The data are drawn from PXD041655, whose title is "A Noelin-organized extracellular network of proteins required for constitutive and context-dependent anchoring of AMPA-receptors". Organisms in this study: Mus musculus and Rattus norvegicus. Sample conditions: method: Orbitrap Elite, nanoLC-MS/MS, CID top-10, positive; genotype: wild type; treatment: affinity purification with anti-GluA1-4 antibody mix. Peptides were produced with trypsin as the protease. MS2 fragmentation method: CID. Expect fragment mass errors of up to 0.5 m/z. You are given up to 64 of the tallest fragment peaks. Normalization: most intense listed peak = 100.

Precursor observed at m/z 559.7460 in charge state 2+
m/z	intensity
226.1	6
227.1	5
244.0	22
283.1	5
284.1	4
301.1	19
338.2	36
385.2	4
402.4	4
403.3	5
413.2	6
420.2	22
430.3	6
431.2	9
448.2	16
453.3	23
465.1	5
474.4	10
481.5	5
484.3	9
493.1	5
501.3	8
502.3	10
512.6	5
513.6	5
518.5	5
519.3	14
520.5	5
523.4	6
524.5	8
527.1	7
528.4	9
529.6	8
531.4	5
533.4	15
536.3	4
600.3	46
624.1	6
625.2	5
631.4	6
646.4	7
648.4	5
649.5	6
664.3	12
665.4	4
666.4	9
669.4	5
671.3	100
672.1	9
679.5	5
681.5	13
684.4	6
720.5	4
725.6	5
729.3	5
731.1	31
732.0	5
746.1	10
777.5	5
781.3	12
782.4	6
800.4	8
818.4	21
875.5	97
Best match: DQGFAFDYR [0.99]
Molecular formula: C51H67N13O16
Explained intensity: 62%
Order not shown by the fragments: D1-Q2, Y8-R9
Marked peaks: y5 = 671.3; y7 = 875.5; y4 = 600.3; y2 = 338.2; y3 = 453.3; b2 = 244.0; a4 = 420.2; y6 = 818.4; b3 = 301.1; b4 = 448.2; b5 = 519.3; b7 = 781.3; y8^2 or b5-NH3 = 502.3; b6 = 666.4; b4-NH3 = 431.2; b5-H2O = 501.3; y6-H2O = 800.4; b2-H2O = 226.1; b7 13C = 782.4; b3-H2O = 283.1